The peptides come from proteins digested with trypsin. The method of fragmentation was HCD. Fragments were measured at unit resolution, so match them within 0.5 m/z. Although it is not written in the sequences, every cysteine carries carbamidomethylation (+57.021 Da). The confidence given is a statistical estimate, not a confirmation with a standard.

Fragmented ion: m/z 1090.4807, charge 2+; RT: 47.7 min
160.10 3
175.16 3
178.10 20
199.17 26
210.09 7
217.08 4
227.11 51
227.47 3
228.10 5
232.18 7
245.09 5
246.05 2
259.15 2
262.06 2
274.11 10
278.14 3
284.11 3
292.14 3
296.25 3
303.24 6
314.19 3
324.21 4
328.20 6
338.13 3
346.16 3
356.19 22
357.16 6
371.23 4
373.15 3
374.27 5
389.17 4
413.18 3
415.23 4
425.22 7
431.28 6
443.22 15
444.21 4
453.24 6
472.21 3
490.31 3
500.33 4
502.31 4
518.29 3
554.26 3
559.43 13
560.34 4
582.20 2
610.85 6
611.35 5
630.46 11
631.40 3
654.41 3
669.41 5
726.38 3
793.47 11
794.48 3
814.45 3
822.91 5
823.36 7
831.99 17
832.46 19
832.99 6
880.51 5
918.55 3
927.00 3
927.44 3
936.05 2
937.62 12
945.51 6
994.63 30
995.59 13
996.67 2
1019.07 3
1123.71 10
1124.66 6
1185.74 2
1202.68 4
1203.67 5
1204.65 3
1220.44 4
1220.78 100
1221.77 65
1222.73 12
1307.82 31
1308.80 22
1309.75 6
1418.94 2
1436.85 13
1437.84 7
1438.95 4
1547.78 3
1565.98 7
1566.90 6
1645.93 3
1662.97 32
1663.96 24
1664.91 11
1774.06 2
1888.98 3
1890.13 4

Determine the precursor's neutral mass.
2178.947 Da = 2 × (m/z − 1.00728).

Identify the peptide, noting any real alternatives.
* GSFPEPEESPEGGSYAGAQAGR: 99%

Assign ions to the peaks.
175.16  y1
232.18  y2
303.24  y3
431.28  y4
490.31  a5
500.33  b5-18
502.31  y5
518.29  b5
559.43  y6
560.34  y6+i
630.46  y7
631.40  y7+i
726.38  b7-18
793.47  y8
794.48  y8+i
831.99  y17(2+)
880.51  y9
937.62  y10
994.63  y11
995.59  y11+i
1123.71  y12
1124.66  y12+i
1202.68  y13-18
1203.67  y13-17
1204.65  y13-17+i
1220.78  y13
1221.77  y13+i
1307.82  y14
1308.80  y14+i
1436.85  y15
1437.84  y15+i
1547.78  y16-18
1565.98  y16
1566.90  y16+i
1645.93  y17-17
1662.97  y17
1663.96  y17+i
1888.98  y19
1890.13  y19+i

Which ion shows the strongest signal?
The peak at m/z 1220.78 is the ion y13, which here means the last 13 residues (PEGGSYAGAQAGR), charge 1+.